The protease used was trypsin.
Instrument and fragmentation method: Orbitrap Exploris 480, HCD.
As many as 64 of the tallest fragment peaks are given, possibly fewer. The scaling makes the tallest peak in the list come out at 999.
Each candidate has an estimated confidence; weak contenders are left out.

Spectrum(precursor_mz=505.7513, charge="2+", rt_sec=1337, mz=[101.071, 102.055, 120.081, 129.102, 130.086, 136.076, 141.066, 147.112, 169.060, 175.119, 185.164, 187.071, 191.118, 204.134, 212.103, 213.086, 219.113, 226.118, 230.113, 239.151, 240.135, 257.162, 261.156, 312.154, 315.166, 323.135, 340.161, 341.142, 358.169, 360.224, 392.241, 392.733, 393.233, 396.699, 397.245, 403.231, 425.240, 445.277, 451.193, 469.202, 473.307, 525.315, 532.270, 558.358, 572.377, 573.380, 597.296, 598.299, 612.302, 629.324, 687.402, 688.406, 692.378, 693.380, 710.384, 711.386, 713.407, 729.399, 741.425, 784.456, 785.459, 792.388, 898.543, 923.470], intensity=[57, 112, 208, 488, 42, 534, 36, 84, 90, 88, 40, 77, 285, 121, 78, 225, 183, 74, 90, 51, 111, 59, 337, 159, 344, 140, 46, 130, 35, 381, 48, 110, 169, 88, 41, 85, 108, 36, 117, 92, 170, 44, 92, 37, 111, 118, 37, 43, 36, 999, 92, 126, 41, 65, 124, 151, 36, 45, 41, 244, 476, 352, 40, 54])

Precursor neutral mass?
1009.488 Da, from (m/z − 1.00728) × 2.

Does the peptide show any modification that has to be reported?
Modifications to report: none.

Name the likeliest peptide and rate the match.
* AFYPEVER | 99%

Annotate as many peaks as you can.
175.119 [y1], 403.231 [y3], 532.270 [y4], 629.324 [y5], 315.166 [y5++], 792.388 [y6], 396.699 [y6++], 219.113 [b2], 612.302 [y5-NH3], 191.118 [a2], 102.055 [E immonium], 120.081 [F immonium], 136.076 [Y immonium]
Probable second peptide in the scan: EGATQKIPDVIVGGK (3+), giving 147.112 [y1], 187.071 [b2], 204.134 [y2], 261.156 [y3], 360.224 [y4], 473.307 [y5], 572.377 [y6], 687.402 [y7], 784.456 [y8]